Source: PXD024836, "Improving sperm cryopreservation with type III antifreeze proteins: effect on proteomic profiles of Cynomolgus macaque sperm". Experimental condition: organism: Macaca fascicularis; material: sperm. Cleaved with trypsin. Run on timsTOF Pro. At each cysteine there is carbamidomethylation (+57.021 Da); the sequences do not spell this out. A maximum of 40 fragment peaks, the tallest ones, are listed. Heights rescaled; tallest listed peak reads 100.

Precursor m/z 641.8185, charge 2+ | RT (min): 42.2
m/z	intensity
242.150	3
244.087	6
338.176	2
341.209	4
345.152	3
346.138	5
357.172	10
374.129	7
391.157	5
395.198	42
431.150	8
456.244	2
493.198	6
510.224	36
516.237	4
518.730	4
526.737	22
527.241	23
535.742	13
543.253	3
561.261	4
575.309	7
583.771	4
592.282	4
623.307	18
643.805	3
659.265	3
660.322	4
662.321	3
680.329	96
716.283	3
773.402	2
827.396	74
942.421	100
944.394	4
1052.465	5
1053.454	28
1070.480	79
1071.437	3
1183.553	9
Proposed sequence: VLQDFGLDGYR
Match probability: 0.99
Elemental formula: C58H87N15O18; Monoisotopic mass: 1281.6354 Da; Precursor error: -10.1 ppm; Intensity explained: 90%; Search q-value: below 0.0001; Residues the ladder does not order: Y10-R11
Ion assignments:
242.150	3	?
244.087	6	?
338.176	2	y2
341.209	4	b3
345.152	3	?
346.138	5	?
357.172	10	int(LQD)
374.129	7	?
391.157	5	int(QDF)
395.198	42	y3
431.150	8	?
456.244	2	b4
493.198	6	y4-NH3
510.224	36	y4
516.237	4	?
518.730	4	?
526.737	22	y9-H2O 2+
527.241	23	y9-H2O 2+ iso1
535.742	13	y9 2+
543.253	3	?
561.261	4	?
575.309	7	?
583.771	4	y10-NH3 2+
592.282	4	y10 2+
623.307	18	y5
643.805	3	?
659.265	3	?
660.322	4	b6
662.321	3	y6-H2O
680.329	96	y6
716.283	3	?
773.402	2	b7
827.396	74	y7
942.421	100	y8
944.394	4	?
1052.465	5	y9-H2O
1053.454	28	y9-NH3
1070.480	79	y9
1071.437	3	?
1183.553	9	y10